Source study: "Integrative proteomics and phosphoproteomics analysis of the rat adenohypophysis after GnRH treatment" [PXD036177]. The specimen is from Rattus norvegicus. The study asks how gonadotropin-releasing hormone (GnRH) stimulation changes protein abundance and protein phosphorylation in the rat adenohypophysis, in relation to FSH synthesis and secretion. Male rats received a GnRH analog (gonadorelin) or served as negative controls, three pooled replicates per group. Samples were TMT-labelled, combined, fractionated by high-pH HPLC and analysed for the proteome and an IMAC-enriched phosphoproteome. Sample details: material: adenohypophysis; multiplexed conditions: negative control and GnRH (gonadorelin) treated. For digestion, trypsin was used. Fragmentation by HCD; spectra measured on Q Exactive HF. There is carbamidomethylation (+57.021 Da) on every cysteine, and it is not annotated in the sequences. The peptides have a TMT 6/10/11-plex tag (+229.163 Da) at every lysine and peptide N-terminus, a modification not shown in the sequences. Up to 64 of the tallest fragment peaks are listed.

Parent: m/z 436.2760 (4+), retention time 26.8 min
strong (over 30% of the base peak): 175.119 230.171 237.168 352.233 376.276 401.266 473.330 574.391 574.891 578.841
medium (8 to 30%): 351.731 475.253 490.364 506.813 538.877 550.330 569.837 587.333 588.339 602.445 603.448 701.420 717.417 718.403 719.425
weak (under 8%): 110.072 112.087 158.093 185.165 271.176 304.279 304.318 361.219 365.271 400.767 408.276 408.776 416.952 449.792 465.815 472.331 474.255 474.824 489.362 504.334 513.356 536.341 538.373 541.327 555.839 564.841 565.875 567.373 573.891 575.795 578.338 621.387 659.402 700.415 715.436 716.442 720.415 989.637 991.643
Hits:
- VKDPNSGLPK, probability 0.99
Mods: only the fixed ones
Formula: C70[13C]12H139N16[15N]3O21
Theoretical neutral mass: 1741.0707 Da
Precursor mass error: +2.4 ppm
Matched intensity: 39%
Bond coverage: 7 of 9
Source protein: Drebrin-like protein (Dbnl, Q9JHL4)
Location: 69-78
Protein's organism: Rattus norvegicus
Measured neutral mass: 1741.075 Da
Order not fixed by the main ion series: V1-D3
Fragment matches: 376.276: y1, 473.330: y2, 237.168: y2²⁺, 401.266: b3²⁺, 449.792: b4²⁺, 506.813: b5²⁺, 550.330: b6²⁺, 578.841: b7²⁺, 541.327: b6-H2O²⁺, 569.837: b7-H2O²⁺, 230.171: intact tag